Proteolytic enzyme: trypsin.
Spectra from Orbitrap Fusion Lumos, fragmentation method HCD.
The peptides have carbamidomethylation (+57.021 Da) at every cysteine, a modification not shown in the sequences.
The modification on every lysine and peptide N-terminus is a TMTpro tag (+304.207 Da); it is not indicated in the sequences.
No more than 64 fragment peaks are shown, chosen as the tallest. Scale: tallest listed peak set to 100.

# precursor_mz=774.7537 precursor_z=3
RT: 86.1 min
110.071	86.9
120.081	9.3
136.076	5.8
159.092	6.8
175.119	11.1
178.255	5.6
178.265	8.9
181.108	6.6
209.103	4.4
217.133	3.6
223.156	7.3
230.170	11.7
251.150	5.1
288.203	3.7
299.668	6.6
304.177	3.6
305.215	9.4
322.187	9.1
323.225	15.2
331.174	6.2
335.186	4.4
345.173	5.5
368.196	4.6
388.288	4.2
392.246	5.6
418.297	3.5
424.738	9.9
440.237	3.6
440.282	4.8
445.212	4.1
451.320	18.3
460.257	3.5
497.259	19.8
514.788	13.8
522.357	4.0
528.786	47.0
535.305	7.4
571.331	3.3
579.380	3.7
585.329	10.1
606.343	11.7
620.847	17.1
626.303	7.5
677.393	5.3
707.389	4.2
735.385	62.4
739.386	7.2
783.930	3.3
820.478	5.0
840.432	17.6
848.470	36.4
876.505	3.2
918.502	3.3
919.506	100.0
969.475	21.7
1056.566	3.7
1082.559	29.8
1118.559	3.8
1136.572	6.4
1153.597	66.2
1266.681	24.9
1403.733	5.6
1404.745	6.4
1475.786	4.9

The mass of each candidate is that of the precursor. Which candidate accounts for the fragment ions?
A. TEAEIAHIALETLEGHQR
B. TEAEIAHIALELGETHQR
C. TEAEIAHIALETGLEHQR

TEAEIAHIALETLEGHQR, labeled A. Matched b and y ions by option: 21 for A, 18 for B and 19 for C.

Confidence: 0.99
Peaks accounted for:
mz,ion
110.071,imm. H
175.119,y1
181.108,int. AH-28
209.103,int. AH
223.156,int. HI-28
251.150,int. HI
305.215,tag ion
322.187,int. IAH
440.237,y3
497.259,y4
528.786,b7^2
535.305,b2
585.329,b8^2
606.343,b3
620.847,b9^2
626.303,y5
677.393,b10^2
707.389,a4
735.385,b4
739.386,y6
820.478,a5
840.432,y7
848.470,b5
919.506,b6
969.475,y8
1056.566,b7
1082.559,y9
1136.572,y10-17
1153.597,y10
1266.681,y11
1403.733,y12
1404.745,y12 13C